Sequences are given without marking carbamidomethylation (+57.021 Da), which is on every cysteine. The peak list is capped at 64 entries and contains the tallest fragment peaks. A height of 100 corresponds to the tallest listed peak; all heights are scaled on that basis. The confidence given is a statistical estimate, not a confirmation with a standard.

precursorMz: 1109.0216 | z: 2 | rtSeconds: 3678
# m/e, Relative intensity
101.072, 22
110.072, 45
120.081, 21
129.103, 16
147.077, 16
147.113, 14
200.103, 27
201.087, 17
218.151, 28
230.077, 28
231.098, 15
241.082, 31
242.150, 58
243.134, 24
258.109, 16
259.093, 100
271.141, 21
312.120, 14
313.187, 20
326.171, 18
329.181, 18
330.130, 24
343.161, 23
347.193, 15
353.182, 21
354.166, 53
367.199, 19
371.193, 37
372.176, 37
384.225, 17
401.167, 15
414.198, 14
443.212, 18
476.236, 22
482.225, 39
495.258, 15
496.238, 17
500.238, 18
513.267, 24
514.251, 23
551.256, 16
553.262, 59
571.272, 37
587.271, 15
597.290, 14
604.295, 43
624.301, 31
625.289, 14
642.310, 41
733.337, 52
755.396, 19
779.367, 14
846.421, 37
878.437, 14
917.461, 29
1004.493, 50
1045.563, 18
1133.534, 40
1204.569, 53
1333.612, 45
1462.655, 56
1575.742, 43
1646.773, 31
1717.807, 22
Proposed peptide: EELQAALEEAESALEQEEAK
Confidence in the match: 99%
Modifications: none; Molecular formula: C92H149N23O40; Monoisotopic mass: 2216.0332 Da; Matched intensity: 81%; Precursor neutral mass: 2216.029 Da
Peak identities: {"101.072": "immonium Q", "129.103": "y1-H2O+", "147.113": "y1+", "200.103": "internal QA", "201.087": "internal EA", "218.151": "y2+", "231.098": "a2+", "241.082": "b2-H2O+", "242.150": "internal LQ", "243.134": "internal EL", "258.109": "internal EQ", "259.093": "b2+", "271.141": "internal QAA", "312.120": "internal EEA-H2O", "313.187": "internal LQA", "329.181": "y3-H2O+", "330.130": "internal EEA", "347.193": "y3+", "353.182": "internal ELQ-H2O", "354.166": "b3-H2O+", "371.193": "internal ELQ", "372.176": "b3+", "384.225": "internal LQAA", "443.212": "internal ALEE", "476.236": "y4+", "482.225": "b4-H2O+", "500.238": "b4+", "553.262": "b5-H2O+", "571.272": "b5+", "587.271": "y5-NH3+", "604.295": "y5+", "624.301": "b6-H2O+", "625.289": "b6-NH3+", "642.310": "b6+", "733.337": "y6+", "755.396": "b7+", "779.367": "y14-H2O++", "846.421": "y7+", "917.461": "y8+", "1004.493": "y9+", "1133.534": "y10+", "1204.569": "y11+", "1333.612": "y12+", "1462.655": "y13+", "1575.742": "y14+", "1646.773": "y15+", "1717.807": "y16+"}

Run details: In terms of species, the sample is from Macrostomum lignano. Digestion enzyme: trypsin. Spectra from Q Exactive, fragmentation method HCD.